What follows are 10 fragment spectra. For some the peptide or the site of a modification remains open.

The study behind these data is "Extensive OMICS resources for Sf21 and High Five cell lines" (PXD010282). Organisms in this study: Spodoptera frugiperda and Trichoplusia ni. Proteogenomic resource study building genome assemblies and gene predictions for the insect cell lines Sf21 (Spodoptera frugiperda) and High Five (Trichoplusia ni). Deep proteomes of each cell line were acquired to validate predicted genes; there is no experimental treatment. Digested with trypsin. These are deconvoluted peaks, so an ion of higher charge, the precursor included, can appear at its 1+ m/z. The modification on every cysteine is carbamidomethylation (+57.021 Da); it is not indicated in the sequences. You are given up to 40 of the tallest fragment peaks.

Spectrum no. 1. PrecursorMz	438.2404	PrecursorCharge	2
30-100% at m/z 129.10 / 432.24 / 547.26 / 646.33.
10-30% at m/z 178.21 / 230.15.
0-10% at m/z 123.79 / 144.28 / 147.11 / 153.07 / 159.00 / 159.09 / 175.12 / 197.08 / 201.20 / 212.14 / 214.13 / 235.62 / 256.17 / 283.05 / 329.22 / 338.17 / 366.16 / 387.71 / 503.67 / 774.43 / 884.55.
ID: TKVDWAR [0.85]
Chemical formula: C39H62N12O11 | Monoisotopic mass: 874.4661 Da | Explained intensity: 63% | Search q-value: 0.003 | Order not fixed by the main ion series: W5-A6
Peaks accounted for:
mz,ion
159.09,W immonium
175.12,y1
212.14,b2-H2O
230.15,b2
329.22,b3
387.71,y6(2+)
432.24,y3
547.26,y4
646.33,y5
774.43,y6

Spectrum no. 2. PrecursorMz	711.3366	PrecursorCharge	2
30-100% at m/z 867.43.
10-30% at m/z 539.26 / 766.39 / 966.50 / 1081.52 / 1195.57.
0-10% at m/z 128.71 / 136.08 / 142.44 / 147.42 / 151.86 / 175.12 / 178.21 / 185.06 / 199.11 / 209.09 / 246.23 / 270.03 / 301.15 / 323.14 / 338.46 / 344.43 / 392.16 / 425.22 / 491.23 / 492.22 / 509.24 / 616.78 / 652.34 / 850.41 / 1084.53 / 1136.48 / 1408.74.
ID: no peptide assigned

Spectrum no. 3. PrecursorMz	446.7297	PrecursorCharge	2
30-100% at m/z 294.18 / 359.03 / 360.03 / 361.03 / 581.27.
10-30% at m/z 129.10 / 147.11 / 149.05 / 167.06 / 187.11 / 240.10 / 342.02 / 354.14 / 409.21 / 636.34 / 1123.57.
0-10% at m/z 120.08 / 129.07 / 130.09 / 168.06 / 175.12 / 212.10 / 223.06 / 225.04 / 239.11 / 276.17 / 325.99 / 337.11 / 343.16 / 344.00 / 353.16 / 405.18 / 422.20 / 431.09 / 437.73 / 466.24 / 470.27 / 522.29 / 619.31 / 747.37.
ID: QQNIDFK [0.95]
Chemical formula: C39H61N11O13 | Monoisotopic mass: 891.4450 Da | Explained intensity: 39% | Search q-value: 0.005 | Order not fixed by the main ion series: none
Peaks accounted for:
mz,ion
120.08,F immonium
129.10,y1-H2O
130.09,y1-NH3
147.11,y1
239.11,b2-H2O
240.10,b2-NH3
276.17,y2-H2O
294.18,y2
343.16,internal NID
353.16,b3-H2O
354.14,b3-NH3
409.21,y3
437.73,parent-H2O(2+)
466.24,b4-H2O
522.29,y4
581.27,b5-H2O
619.31,y5-NH3
636.34,y5
747.37,y6-NH3

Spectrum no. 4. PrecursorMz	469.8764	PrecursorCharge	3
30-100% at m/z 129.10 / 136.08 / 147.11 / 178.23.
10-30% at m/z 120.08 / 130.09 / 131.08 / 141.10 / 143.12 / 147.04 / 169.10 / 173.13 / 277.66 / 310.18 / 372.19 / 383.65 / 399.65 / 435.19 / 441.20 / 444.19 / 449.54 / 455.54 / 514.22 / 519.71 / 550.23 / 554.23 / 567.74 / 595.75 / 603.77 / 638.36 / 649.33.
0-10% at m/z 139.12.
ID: unknown

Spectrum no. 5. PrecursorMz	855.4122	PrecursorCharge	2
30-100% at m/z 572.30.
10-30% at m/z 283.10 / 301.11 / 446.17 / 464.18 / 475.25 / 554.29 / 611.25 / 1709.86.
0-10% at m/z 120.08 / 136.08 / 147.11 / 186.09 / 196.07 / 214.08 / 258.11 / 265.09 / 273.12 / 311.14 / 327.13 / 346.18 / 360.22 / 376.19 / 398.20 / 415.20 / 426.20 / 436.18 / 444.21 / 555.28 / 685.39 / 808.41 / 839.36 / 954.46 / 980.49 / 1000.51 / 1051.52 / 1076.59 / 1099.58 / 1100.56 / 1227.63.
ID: no reliable match

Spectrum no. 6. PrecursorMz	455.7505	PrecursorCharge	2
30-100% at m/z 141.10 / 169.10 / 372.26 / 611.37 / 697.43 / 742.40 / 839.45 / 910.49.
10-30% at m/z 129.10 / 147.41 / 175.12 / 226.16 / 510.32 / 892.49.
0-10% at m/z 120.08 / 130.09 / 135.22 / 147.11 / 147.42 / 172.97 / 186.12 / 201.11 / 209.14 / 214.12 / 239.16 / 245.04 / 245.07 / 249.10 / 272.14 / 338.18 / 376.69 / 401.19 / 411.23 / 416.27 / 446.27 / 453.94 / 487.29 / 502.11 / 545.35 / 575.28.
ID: unassigned

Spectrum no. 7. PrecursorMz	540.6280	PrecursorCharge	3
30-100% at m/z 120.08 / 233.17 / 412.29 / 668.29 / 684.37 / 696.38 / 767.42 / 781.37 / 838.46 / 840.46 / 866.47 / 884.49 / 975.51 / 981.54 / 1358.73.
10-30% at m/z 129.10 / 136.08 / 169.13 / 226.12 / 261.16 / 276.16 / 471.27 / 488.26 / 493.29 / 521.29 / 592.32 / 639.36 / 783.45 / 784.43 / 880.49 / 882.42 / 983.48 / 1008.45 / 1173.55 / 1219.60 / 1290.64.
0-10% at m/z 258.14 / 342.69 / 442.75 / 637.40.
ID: KLAVPQTTIYNDEK [0.90]
Chemical formula: C72H118N18O24 | Monoisotopic mass: 1618.8566 Da | Explained intensity: 18% | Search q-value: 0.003 | Species: Trichoplusia ni | Order not fixed by the main ion series: K1-V4, P5-Q6, Y10-D12, E13-K14
Peaks accounted for:
mz,ion
129.10,y1-H2O
136.08,Y immonium
258.14,y2-H2O
276.16,y2
412.29,b4
637.40,b6
668.29,y5
781.37,y6
882.42,y7
983.48,y8

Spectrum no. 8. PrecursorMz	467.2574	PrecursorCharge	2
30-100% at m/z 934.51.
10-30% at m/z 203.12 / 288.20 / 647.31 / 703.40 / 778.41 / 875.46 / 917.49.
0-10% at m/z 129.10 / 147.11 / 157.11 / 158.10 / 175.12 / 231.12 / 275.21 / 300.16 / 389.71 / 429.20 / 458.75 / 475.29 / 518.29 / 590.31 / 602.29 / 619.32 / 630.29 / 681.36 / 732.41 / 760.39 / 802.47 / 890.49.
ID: MVIDAEKK [0.95]
Chemical formula: C40H72N10O13S | Monoisotopic mass: 932.5001 Da | Explained intensity: 25% | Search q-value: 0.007 | Species: Trichoplusia ni | Order not fixed by the main ion series: A5-E6
Peaks accounted for:
mz,ion
129.10,y1-H2O
147.11,y1
203.12,a2
231.12,b2
275.21,y2
300.16,internal IDA
429.20,internal IDAE
475.29,y4
590.31,y5
703.40,y6
802.47,y7

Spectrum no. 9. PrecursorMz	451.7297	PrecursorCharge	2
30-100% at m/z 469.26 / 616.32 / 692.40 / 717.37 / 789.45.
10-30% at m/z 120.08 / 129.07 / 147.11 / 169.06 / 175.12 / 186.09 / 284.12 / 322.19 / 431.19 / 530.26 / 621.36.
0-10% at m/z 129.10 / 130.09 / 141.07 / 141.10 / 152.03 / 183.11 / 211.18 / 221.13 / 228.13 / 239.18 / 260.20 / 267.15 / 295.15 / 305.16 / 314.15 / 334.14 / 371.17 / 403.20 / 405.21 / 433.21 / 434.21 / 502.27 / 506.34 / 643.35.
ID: GQTFFFR [0.90]
Chemical formula: C44H59N11O10 | Monoisotopic mass: 901.4446 Da | Explained intensity: 48% | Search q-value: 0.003 | Species: Trichoplusia ni | Order not fixed by the main ion series: G1-Q2
Peaks accounted for:
mz,ion
120.08,F immonium
169.06,b2-NH3
175.12,y1
186.09,b2
267.15,internal FF-CO
295.15,internal FF
305.16,y2-NH3
322.19,y2
469.26,y3
616.32,y4
717.37,y5

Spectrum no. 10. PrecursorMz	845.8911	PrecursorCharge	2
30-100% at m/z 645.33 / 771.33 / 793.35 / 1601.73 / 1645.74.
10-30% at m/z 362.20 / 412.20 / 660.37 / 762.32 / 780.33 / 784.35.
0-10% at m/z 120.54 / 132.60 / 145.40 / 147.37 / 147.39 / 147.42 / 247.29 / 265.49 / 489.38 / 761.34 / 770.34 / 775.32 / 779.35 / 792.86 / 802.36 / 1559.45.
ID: no reliable match